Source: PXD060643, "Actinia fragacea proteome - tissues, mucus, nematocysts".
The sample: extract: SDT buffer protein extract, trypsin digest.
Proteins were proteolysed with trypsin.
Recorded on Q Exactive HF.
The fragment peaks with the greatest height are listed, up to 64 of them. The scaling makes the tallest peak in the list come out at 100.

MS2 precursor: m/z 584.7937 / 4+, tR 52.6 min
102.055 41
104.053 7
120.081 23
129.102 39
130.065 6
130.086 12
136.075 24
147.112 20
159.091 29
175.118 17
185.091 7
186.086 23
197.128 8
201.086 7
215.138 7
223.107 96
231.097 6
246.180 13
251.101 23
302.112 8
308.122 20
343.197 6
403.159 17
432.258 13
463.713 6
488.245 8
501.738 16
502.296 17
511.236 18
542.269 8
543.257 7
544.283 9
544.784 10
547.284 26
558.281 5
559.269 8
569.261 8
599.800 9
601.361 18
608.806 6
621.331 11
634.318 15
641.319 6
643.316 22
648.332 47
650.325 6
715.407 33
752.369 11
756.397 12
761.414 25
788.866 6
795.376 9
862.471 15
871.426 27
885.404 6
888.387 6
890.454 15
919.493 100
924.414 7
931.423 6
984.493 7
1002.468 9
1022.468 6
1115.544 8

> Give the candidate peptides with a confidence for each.
KVDTDKDEAITTEELTDWVK (prob. 0.99)

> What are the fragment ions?
147.112: y1
246.180: y2
432.258: y3
547.284: y4
648.332: y5
761.414: y6
890.454: y7
343.197: b3
559.269: b5
931.423: b8
1002.468: b9
501.738: b9 2+
1115.544: b10
558.281: b10 2+
608.806: b11 2+
129.102: y1-H2O
130.086: y1-NH3
599.800: b11-H2O 2+
650.325: b12-H2O 2+
403.159: TDW internal
102.055: imm. E
159.091: imm. W

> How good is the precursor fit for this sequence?
Calculated m/z 584.7931 implies an error of +1.1 ppm.

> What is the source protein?
Reticulocalbin-3 (LOC116294961, A0A6P8HQ76, Actinia tenebrosa), residues 80 to 99.